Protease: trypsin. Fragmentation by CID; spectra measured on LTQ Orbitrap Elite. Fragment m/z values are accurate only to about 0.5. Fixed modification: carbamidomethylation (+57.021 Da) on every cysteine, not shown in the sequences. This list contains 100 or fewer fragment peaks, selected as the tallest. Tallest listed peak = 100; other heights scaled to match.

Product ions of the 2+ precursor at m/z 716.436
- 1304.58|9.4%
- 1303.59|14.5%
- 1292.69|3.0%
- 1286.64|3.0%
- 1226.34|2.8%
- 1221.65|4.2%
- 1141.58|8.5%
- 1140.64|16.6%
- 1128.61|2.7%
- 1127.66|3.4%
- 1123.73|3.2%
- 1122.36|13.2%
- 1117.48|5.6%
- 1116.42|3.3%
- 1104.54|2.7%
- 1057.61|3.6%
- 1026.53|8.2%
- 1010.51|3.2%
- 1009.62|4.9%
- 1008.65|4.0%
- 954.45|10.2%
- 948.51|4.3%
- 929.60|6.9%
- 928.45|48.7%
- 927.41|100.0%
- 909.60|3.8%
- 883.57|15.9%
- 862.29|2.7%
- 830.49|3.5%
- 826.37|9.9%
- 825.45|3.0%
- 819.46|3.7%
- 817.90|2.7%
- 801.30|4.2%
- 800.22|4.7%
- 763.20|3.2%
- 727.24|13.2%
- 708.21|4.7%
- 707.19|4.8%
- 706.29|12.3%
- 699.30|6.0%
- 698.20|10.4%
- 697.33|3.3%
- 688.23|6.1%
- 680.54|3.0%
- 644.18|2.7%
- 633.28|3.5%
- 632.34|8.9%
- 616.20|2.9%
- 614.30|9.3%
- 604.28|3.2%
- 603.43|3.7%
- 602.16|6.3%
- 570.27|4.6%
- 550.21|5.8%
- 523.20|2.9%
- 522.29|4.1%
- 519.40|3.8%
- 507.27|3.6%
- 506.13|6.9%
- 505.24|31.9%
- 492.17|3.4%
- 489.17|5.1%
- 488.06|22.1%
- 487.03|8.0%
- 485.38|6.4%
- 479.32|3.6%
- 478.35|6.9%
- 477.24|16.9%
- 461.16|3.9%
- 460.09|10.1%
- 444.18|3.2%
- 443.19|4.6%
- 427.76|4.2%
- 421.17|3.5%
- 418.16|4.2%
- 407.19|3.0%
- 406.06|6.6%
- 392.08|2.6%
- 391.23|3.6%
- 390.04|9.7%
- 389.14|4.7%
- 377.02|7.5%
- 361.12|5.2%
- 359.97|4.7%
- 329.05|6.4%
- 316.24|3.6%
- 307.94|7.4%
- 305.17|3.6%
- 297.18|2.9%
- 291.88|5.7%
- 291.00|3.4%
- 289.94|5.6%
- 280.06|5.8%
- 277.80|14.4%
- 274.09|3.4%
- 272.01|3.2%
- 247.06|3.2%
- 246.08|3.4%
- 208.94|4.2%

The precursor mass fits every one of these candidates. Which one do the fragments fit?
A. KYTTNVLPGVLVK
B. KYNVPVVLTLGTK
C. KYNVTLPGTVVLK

It is B, KYNVPVVLTLGTK.

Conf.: high
Peak labels: 274.09 is b2-H2O, 305.17 is y3, 389.14 is b3-NH3, 406.06 is b3, 418.16 is y4, 477.24 is a4, 488.06 is b4-NH3, 489.17 is b4-NH3 iso1, 505.24 is b4, 506.13 is b4 iso1, 602.16 is b5, 614.30 is y6-H2O, 632.34 is y6, 633.28 is y6 iso1, 830.49 is y8, 927.41 is y9, 928.45 is y9 iso1, 1008.65 is y10-H2O, 1026.53 is y10, 1127.66 is b10, 1128.61 is b10 iso1, 1140.64 is y11, 1141.58 is y11 iso1, 1286.64 is y12-NH3, 1303.59 is y12, 1304.58 is y12 iso1